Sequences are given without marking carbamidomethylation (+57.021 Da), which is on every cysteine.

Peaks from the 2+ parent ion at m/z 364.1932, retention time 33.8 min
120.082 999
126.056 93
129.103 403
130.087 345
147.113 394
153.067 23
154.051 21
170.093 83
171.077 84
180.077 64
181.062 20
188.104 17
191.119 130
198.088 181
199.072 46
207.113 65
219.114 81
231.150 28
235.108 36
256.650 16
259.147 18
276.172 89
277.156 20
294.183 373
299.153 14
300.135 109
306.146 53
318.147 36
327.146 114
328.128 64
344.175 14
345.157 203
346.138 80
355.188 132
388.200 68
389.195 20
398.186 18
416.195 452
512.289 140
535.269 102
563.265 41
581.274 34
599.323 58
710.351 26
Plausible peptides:
1) QSFAFK (confidence 95%)
Modified residues: none
Mass error: +2.4 ppm
From protein: 7-alpha-hydroxycholest-4-en-3-one 12-alpha-hydroxylase (CYP8B1, Q9UNU6)
Residues: 325-330
Protein's organism: Homo sapiens
Order taken from the database: F3-A4
Assigned peaks: 120.082 F immonium | 416.195 b4-18 | 129.103 y1-18 | 147.113 y1 | 294.183 y2 | 130.087 y1-17 | 345.157 b3-18 | 198.088 b2-18 | 512.289 y4 | 355.188 parent-18^2 | 191.119 int. FA-28 | 276.172 y2-18 | 219.114 int. FA | 346.138 b3-17 | 207.113 int. SF-28 | 599.323 y5 | 306.146 int. SFA | 199.072 b2-17 | 563.265 b5-18 | 235.108 int. SF | 581.274 b5 | 277.156 y2-17 | 188.104 a2 | 256.650 y4^2

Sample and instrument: Taxonomy: Homo sapiens. Proteins were subjected to digestion with trypsin. The method of fragmentation was HCD.